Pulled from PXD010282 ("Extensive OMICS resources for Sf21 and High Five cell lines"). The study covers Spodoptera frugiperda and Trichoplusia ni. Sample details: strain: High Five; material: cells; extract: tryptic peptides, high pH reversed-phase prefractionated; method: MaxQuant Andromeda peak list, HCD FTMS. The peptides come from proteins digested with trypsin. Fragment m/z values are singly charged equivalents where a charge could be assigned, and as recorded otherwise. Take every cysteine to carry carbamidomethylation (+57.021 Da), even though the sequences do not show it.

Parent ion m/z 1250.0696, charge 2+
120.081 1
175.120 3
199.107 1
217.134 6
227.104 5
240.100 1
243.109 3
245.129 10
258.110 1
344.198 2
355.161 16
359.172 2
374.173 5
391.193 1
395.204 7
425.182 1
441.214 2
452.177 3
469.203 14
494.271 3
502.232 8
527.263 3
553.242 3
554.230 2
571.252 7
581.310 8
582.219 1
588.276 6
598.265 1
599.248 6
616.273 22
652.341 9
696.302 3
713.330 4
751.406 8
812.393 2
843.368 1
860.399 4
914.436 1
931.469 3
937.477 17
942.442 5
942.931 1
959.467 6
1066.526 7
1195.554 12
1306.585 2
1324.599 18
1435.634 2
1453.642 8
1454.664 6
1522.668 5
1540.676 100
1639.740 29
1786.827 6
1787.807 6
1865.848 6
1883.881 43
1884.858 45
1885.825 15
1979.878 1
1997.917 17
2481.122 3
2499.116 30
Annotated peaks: 175.120 = y1 +R, 395.204 = y3 +GY, 494.271 = y4 +V, 581.310 = y5 +S, 652.341 = y6 +A, 751.406 = y7 +V, 937.477 = y9 +GE, 1066.526 = y10 +E, 1195.554 = y11 +E, 1324.599 = y12 +E, 1453.642 = y13 +E, 1540.676 = y14 +S, 1639.740 = y15 +V, 1786.827 = y16 +F, 1883.881 = y17 +P, 942.442 = y17^2+, 1997.917 = y18 +N, 245.129 = b2 +FP, 374.173 = b3 +E, 502.232 = b4 +Q, 616.273 = b5 +N, 713.330 = b6 +P, 860.399 = b7 +F, 959.467 = b8 +V, 1306.585 = y12-H2O, 1435.634 = y13-H2O, 1522.668 = y14-H2O, 1865.848 = y17-H2O, 1979.878 = y18-H2O, 598.265 = b5-H2O, 599.248 = b5-NH3, 696.302 = b6-NH3, 843.368 = b7-NH3, 217.134 = a2, 588.276 = a5, 931.469 = a8, 199.107 = int PE-CO, 227.104 = int PE, 240.100 = int EQ-H2O, 243.109 = int QN, 258.110 = int EQ, 344.198 = int PFV, 355.161 = int PEQ, 359.172 = int NPF, 469.203 = int PEQN, 120.081 = immonium F
Top hit: FPEQNPFVSEEEEGEVASVGYR
Estimated probability: 99%
Lower-ranked matches: nothing close
Modified residues: none; Calculated mass: 2498.1238 Da; Precursor error: +0.4 ppm; From protein: Eukaryotic translation initiation factor 3 subunit D (LOC113492047, A0A7E5VA16); Protein positions: 335-356